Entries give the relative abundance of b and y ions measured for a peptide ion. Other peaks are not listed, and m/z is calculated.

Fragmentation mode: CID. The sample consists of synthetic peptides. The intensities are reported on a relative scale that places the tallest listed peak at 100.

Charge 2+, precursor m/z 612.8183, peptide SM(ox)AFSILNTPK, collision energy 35
235.075 28 b2
244.166 9 y2
306.112 35 b3
345.213 14 y3
453.180 25 b4
459.256 24 y4
460.266 4 y8++
540.212 8 b5
569.302 6 y10++
572.340 54 y5
653.296 8 b6
685.424 23 y6
766.380 8 b7
772.456 78 y7
880.423 7 b8
919.525 55 y8
981.471 9 b9
990.562 100 y9

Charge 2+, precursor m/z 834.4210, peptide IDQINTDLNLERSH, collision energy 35
243.109 3 y2
357.177 47 b3
399.210 26 y3
470.261 12 b4
528.253 38 y4
584.304 18 b5
599.794 21 y10++
641.337 44 y5
656.336 35 y11++
685.352 18 b6
713.370 32 b12++
720.365 79 y12++
755.379 59 y6
756.886 26 b13++
777.879 29 y13++
800.378 32 b7
868.464 79 y7
913.463 12 b8
983.490 44 y8
1027.505 18 b9
1084.538 56 y9
1140.589 12 b10
1198.581 100 y10
1269.632 6 b11
1311.665 24 y11
1425.733 76 b12
1512.765 26 b13

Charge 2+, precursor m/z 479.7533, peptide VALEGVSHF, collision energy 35
166.086 12 y1
171.113 20 b2
273.637 2 y5++
284.197 17 b3
303.145 5 y2
338.158 1 y6++
390.177 24 y3
394.701 49 y7++
397.214 17 b8++
413.239 31 b4
430.219 7 y8++
470.261 18 b5
489.246 8 y4
546.267 100 y5
569.329 11 b6
656.361 4 b7
675.310 53 y6
788.394 80 y7
793.420 13 b8
859.431 13 y8

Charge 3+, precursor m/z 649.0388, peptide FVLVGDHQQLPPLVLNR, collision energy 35
247.144 7 b2
356.229 4 y6++
360.228 4 b3
402.246 3 y3
404.756 100 y7++
459.297 3 b4
461.298 3 y8++
501.314 4 y4
512.764 16 b9++
569.306 51 b10++
614.398 3 y5
617.833 11 b11++
631.345 2 b6
711.451 16 y6
715.399 2 y12++
722.901 3 b13++
743.910 19 y13++
772.435 3 b14++
793.444 19 y14++
808.504 53 y7
849.986 68 y15++
899.520 1 y16++
921.588 2 y8
1024.521 5 b9
1137.605 28 b10

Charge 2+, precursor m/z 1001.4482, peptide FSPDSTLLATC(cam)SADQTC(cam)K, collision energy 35
307.143 4 y2
408.191 10 y3
534.219 4 b5
536.250 10 y4
627.776 10 y11++
651.277 16 y5
684.318 6 y12++
722.314 10 y6
734.842 4 y13++
748.351 8 b7
778.358 6 y14++
809.346 29 y7
835.872 6 y15++
861.435 31 b8
884.398 100 y16++
927.914 12 y17++
932.472 27 b9
969.376 98 y8
1033.520 6 b10
1070.424 75 y9
1141.461 96 y10
1193.551 6 b11
1254.545 51 y11
1280.583 4 b12
1351.620 4 b13
1367.629 16 y12
1466.647 12 b14
1468.677 8 y13
1555.709 10 y14
1594.705 6 b15
1695.753 4 b16
1855.784 6 b17

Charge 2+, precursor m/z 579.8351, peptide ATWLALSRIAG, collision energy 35
260.160 4 y3
359.171 3 b3
416.262 7 y4
450.259 55 b8++
472.255 3 b4
493.793 7 y9++
503.294 7 y5
506.801 70 b9++
542.319 100 b10++
543.293 75 b5
544.317 3 y10++
616.378 5 y6
656.377 5 b6
687.415 5 y7
743.409 5 b7
800.499 3 y8
899.510 24 b8
1012.594 38 b9

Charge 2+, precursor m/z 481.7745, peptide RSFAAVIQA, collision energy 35
218.114 26 y2
244.140 1 b2
267.145 1 b5++
316.679 17 b6++
331.198 27 y3
373.221 83 b7++
391.209 1 b3
430.266 7 y4
437.251 100 b8++
462.246 2 b4
501.303 2 y5
533.283 14 b5
632.352 67 b6
719.409 5 y7
745.436 72 b7
873.494 2 b8

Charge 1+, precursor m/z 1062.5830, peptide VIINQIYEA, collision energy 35
326.244 1 b3
440.287 4 b4
568.345 28 b5
623.304 5 y5
681.429 70 b6
737.346 12 y6
844.493 46 b7
850.430 10 y7
973.535 100 b8

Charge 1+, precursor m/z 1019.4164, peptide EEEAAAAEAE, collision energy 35
459.172 3 b4
530.209 5 b5
601.246 4 b6
672.284 23 b7
801.326 62 b8
872.363 100 b9

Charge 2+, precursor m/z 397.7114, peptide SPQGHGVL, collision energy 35
132.102 24 y1
185.092 10 b2
231.170 4 y2
282.630 3 b6++
288.192 4 y3
305.669 27 y6++
313.151 3 b3
332.164 100 b7++
354.195 62 y7++
370.172 3 b4
425.251 1 y4
482.272 24 y5
507.231 9 b5
564.253 8 b6
610.331 17 y6
663.321 81 b7

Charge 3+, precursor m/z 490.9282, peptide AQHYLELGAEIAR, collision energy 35
175.119 9 y1
244.645 4 y4++
246.156 18 y2
280.164 9 y5++
307.158 6 b5++
308.674 18 y6++
337.162 2 b3
359.240 66 y3
365.216 47 y7++
371.680 13 b6++
428.222 90 b7++
429.738 14 y8++
456.732 54 b8++
500.225 4 b4
556.772 59 b10++
559.320 38 y5
567.811 8 y10++
613.309 35 b5
616.341 100 y6
636.341 7 y11++
648.833 10 b12++
700.370 3 y12++
729.425 11 y7
742.352 36 b6
855.436 19 b7
912.457 9 b8
983.495 5 b9
1112.537 2 b10

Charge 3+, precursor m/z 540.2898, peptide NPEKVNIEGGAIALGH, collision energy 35
156.077 1 y1
212.103 3 b2
213.098 9 y2
255.655 5 y5++
291.174 2 y6++
319.685 2 y7++
326.182 16 y3
341.146 3 b3
348.195 4 y8++
397.219 62 y4
398.222 21 b7++
412.717 5 y9++
462.743 58 b8++
469.241 8 b4
491.254 16 b9++
510.303 41 y5
519.764 6 b10++
526.280 3 y11++
555.283 20 b11++
568.309 3 b5
575.814 2 y12++
581.341 11 y6
611.825 24 b12++
638.362 27 y7
639.862 17 y13++
647.344 17 b13++
682.352 8 b6
695.383 100 y8
703.886 16 b14++
732.396 2 b15++
752.910 5 y15++
795.436 8 b7
824.426 15 y9
924.479 4 b8
981.500 2 b9
1109.559 3 b11

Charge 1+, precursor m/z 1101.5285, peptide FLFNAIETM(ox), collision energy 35
396.144 7 y3
408.228 7 b3
509.228 15 y4
522.271 12 b4
580.265 9 y5
593.308 85 b5
694.308 18 y6
706.392 76 b6
835.435 75 b7
841.376 35 y7
936.483 100 b8

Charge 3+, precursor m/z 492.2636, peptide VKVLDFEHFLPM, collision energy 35
247.111 18 y2
558.298 2 b9++
614.840 100 b10++
663.366 14 b11++